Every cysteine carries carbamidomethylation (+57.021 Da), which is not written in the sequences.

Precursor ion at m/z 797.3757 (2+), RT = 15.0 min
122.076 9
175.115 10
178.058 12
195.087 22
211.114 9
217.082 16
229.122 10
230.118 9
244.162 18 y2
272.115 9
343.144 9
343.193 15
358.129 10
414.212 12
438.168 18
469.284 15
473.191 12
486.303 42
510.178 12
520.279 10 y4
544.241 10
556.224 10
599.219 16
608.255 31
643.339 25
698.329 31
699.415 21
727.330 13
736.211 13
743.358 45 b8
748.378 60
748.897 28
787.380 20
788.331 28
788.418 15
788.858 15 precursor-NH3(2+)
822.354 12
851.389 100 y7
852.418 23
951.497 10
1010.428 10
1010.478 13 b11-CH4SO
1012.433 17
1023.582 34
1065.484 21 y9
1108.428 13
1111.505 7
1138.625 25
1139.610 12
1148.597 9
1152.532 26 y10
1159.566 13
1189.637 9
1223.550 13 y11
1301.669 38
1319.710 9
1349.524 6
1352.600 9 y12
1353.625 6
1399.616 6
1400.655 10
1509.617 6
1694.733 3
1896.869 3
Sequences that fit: {"VAAEASDVPSM(ox)FEPK": "99%"}
Mods: oxidation on M11; Precursor error: -1.5 ppm; Bonds covered: 7 of 14; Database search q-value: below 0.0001; Neutral mass: 1592.737 Da; Order taken from the database: V1-A3, D7-V8, P9-M11, F12-E13, P14-K15

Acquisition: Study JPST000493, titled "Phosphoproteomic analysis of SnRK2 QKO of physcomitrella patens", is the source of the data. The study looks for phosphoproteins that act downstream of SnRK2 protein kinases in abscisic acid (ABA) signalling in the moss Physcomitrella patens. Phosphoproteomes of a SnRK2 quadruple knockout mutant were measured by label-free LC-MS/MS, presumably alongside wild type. Proteolytic enzyme: trypsin. Acquisition instrument: TripleTOF 5600.